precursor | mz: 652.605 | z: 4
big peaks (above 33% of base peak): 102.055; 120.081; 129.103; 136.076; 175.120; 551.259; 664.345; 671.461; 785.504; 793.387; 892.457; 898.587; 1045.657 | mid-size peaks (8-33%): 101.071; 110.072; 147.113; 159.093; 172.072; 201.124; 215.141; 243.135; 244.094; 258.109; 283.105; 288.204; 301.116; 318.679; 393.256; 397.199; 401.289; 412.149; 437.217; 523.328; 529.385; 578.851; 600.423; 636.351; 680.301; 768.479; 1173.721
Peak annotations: y1 = 175.12, y2 = 288.20, y3 = 401.29, y4 = 529.39, y5 = 600.42, y6 = 671.46, y7 = 785.50, y7 2+ = 393.26, y8 = 898.59, y9 = 1045.66, y9 2+ = 523.33, y10 = 1173.72, b4 = 437.22, b5 = 551.26, b6 = 664.35, b7 = 793.39, b7 2+ = 397.20, b8 = 892.46, y7-NH3 = 768.48, y10-NH3 2+ = 578.85, a6 = 636.35, int GN = 172.07, int IE-CO = 215.14, int IE = 243.14, int NE = 244.09, int EQ = 258.11, int EGN-H2O = 283.11, int EGN = 301.12, Q immonium = 101.07, E immonium = 102.06, H immonium = 110.07, F immonium = 120.08
Putative peptide: LGEHNIEVLEGNEQFINAAKIIR (confidence 0.99)
Modifications: none; Cleavages seen: 15 of 22; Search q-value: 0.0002; Precursor neutral mass: 2606.391 Da; Order not fixed by the main ion series: L1-H4, L9-E13

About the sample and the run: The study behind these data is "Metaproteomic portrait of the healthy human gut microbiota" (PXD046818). Sample conditions: organism: human gut metagenome; material: feces; clinical group: healthy. Proteins were cut into peptides with trypsin. Mass spectrometer orbitrap, fragmentation HCD.